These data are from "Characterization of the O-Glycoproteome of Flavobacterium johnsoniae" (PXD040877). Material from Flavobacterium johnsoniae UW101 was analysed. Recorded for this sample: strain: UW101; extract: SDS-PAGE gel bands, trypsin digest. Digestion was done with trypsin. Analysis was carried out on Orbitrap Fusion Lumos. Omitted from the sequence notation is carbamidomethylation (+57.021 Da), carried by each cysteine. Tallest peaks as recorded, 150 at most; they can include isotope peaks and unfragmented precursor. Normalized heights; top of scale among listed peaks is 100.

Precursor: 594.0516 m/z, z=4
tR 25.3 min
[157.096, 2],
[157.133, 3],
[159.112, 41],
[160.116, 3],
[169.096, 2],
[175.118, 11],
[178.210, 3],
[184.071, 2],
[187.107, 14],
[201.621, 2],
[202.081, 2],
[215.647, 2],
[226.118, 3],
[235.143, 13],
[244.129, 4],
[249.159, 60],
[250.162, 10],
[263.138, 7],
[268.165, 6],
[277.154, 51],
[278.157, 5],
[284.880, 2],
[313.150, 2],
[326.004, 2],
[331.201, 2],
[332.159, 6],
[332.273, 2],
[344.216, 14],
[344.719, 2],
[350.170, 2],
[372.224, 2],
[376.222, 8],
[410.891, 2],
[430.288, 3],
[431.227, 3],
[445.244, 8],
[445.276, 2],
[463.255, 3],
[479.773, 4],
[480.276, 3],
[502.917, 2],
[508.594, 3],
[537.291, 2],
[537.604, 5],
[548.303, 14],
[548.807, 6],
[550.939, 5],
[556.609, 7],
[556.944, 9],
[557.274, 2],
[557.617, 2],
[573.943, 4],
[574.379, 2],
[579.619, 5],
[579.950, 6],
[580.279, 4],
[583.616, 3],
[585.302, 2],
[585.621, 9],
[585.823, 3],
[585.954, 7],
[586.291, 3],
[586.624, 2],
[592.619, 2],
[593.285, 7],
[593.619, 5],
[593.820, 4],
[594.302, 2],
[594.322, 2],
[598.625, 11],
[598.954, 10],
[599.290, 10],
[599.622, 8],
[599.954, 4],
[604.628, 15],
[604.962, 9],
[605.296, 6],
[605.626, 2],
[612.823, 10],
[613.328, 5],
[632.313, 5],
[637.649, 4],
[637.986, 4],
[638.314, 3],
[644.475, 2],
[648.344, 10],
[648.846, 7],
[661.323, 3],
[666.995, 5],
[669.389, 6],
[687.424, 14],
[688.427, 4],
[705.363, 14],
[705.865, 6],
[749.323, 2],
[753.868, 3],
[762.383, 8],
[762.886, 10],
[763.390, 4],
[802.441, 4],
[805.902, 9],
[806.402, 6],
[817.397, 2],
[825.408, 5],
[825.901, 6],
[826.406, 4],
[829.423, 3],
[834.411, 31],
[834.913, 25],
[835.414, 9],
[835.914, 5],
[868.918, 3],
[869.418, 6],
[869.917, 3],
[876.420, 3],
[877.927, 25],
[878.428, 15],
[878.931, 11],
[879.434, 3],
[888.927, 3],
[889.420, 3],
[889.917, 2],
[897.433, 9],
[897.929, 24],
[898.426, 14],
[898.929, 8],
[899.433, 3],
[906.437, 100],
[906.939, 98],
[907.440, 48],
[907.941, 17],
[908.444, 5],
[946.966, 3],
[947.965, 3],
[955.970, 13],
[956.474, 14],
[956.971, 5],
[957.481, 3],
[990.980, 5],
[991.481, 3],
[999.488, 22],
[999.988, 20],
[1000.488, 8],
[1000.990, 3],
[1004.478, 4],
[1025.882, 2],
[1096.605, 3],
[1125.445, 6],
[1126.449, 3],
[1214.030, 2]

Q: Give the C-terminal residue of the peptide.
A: Arginine (R).

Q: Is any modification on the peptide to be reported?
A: Modifications to report: none.

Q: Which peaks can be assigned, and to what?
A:
| m/z | ion |
|---|---|
| 157.10 | int(VG) |
| 159.11 | int(VS-28) |
| 160.12 | int(VS-28)+i |
| 169.10 | int(VS-18) |
| 175.12 | y1 |
| 184.07 | int(SN-18) |
| 187.11 | int(VS) |
| 202.08 | int(SN) |
| 215.65 | y3^2 |
| 235.14 | int(YV-28) |
| 244.13 | int(DK) |
| 249.16 | a2 |
| 250.16 | a2+i |
| 263.14 | int(YV) |
| 277.15 | b2 |
| 278.16 | b2+i |
| 332.16 | int(YVS-18) |
| 344.22 | y5^2 |
| 344.72 | y5^2+i |
| 350.17 | int(YVS) |
| 376.22 | b3 |
| 430.29 | y3 |
| 445.24 | b4-18 |
| 463.26 | b4 |
| 479.77 | y8^2 |
| 480.28 | y8^2+i |
| 508.59 | y13^3 |
| 537.60 | y14^3 |
| 548.30 | y9^2 |
| 548.81 | y9^2+i |
| 556.61 | y15^3 |
| 556.94 | y15^3+i |
| 557.27 | y15^3+2i |
| 585.62 | y16^3 |
| 585.95 | y16^3+i |
| 586.29 | y16^3+2i |
| 586.62 | y16^3+3i |
| 604.63 | y17^3 |
| 604.96 | y17^3+i |
| 605.30 | y17^3+2i |
| 605.63 | y17^3+3i |
| 612.82 | y10^2 |
| 613.33 | y10^2+i |
| 637.65 | y18^3 |
| 637.99 | y18^3+i |
| 638.31 | y18^3+2i |
| 648.34 | y11^2 |
| 648.85 | y11^2+i |
| 687.42 | y5 |
| 688.43 | y5+i |
| 705.36 | y12^2 |
| 705.87 | y12^2+i |
| 753.87 | y13-17^2 |
| 762.38 | y13^2 |
| 762.89 | y13^2+i |
| 763.39 | y13^2+2i |
| 805.90 | y14^2 |
| 806.40 | y14^2+i |
| 825.41 | y15-18^2 |
| 825.90 | y15-17^2 |
| 826.41 | y15-17^2+i |
| 834.41 | y15^2 |
| 834.91 | y15^2+i |
| 835.41 | y15^2+2i |
| 835.91 | y15^2+3i |
| 868.92 | y16-18^2 |
| 869.42 | y16-17^2 |
| 869.92 | y16-17^2+i |
| 877.93 | y16^2 |
| 878.43 | y16^2+i |
| 878.93 | y16^2+2i |
| 879.43 | y16^2+3i |
| 897.43 | y17-18^2 |
| 897.93 | y17-17^2 |
| 898.43 | y17-17^2+i |
| 898.93 | y17-17^2+2i |
| 899.43 | y17-17^2+3i |
| 906.44 | y17^2 |
| 906.94 | y17^2+i |
| 907.44 | y17^2+2i |
| 907.94 | y17^2+3i |
| 946.97 | y18-18^2 |
| 955.97 | y18^2 |
| 956.47 | y18^2+i |
| 956.97 | y18^2+2i |
| 957.48 | y18^2+3i |
| 990.98 | y19-17^2 |
| 991.48 | y19-17^2+i |
| 999.49 | y19^2 |
| 999.99 | y19^2+i |
| 1000.49 | y19^2+2i |
| 1000.99 | y19^2+3i |

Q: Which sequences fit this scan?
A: {"IYVSVGSGSNNAEHGVDKEVRR": "99%"}

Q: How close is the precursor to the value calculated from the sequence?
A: Compared with the calculated m/z (594.0531), the error amounts to -2.5 ppm.

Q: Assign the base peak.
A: The ion at m/z 906.437 is y17^2, corresponding to the last 17 residues (GSGSNNAEHGVDKEVRR), charge 2+.

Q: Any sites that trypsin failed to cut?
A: Missed after K18 and R21; count 2.